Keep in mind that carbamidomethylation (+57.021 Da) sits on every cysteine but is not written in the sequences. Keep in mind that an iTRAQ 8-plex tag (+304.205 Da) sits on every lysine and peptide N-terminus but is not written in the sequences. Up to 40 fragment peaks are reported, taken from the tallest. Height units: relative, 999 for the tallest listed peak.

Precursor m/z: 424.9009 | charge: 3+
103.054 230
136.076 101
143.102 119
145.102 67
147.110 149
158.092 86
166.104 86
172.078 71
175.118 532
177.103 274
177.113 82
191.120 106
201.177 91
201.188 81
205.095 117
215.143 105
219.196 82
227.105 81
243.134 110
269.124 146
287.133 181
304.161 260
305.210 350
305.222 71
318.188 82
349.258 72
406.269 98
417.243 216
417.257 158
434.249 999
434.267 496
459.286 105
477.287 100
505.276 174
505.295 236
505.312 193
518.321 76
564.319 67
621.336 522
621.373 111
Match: EAFGFIER (very strong)
Modified residues: only the fixed ones
Monoisotopic mass: 1271.6817 Da
Precursor error: -0.6 ppm
From protein: Cold shock domain containing E1 (CSDE1, A0ABI7YGP8)
Residues: 210-217
Observed mass: 1271.681 Da
Stretches of unproven order: none
Peak labels:
* 158.092 = y(1)-NH3
* 175.118 = y(1)
* 177.103 = internal FG-CO
* 205.095 = internal FG
* 243.134 = internal IE
* 287.133 = y(2)-NH3
* 304.161 = y(2)
* 305.210 = tag ion
* 417.243 = y(3)
* 434.249 = b(1)
* 505.295 = b(2)
* 564.319 = y(4)
* 621.336 = y(5)

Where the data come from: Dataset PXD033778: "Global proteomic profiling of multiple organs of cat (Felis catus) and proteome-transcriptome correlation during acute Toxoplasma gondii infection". The sample is from Felis catus. Experimental condition: time: 7 days post-infection. Cleavage enzyme: trypsin. Tandem mass spectra were obtained on TripleTOF 5600.